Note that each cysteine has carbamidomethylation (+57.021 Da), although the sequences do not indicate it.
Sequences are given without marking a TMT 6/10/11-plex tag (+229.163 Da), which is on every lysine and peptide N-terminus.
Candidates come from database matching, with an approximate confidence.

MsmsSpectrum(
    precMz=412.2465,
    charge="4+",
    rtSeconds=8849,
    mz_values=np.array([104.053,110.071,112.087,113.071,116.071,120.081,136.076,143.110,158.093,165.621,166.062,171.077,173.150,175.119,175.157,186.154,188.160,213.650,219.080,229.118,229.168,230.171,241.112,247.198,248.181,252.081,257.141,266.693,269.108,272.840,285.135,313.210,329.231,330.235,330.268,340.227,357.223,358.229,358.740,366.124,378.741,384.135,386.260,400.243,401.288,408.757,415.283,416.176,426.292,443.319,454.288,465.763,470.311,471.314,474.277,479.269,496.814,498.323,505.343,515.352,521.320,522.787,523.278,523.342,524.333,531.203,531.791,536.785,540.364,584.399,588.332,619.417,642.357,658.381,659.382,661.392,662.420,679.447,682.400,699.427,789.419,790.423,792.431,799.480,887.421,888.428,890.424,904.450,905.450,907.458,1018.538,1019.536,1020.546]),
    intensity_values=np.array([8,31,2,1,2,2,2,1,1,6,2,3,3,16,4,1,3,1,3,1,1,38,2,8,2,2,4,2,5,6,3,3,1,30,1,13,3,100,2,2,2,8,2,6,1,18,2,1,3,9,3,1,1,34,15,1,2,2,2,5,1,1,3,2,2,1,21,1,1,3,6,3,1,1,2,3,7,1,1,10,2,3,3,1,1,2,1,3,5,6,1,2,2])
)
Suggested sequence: QLLDMHFKR - 99%
Mods: only the fixed ones
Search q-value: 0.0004
Taxon: Mus musculus
Neutral mass: 1644.957 Da
Order not shown by the fragments: none
Fragment annotation: imm(M) at 104.053, imm(H) at 110.071, imm(R-NH3) at 112.087, imm(F) at 120.081, y1-NH3 at 158.093, y1 at 175.119, LD internal at 229.118, intact tag at 230.171, MH-CO internal at 241.112, HF-CO internal at 257.141, y2++ at 266.693, MH internal at 269.108, y4+++ at 272.840, HF internal at 285.135, a1 at 330.235, y3++ at 340.227, b1 at 358.229, DMH internal at 384.135, y4-NH3++ at 400.243, y4++ at 408.757, MHF internal at 416.176, a2 at 443.319, b2-NH3 at 454.288, y5-NH3++ at 465.763, b2 at 471.314, y5++ at 474.277, y2-NH3 at 515.352, y6-H2O++ at 522.787, y6-NH3++ at 523.278, DMHF internal at 531.203, y6++ at 531.791, b3 at 584.399, y7++ at 588.332, y3-NH3 at 662.420, y3 at 679.447, b4-NH3 at 682.400, b4 at 699.427, y4-NH3 at 799.480

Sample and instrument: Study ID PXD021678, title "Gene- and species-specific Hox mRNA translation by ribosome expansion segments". Species of origin: Mus musculus. Experimental condition: strain: C3H/10T1/2; material: cell lysate; extract: 4xS1m aptamer RNA pulldown, RNase A eluate. The protease here was trypsin. Recorded with HCD fragmentation (instrument: LTQ Orbitrap Elite).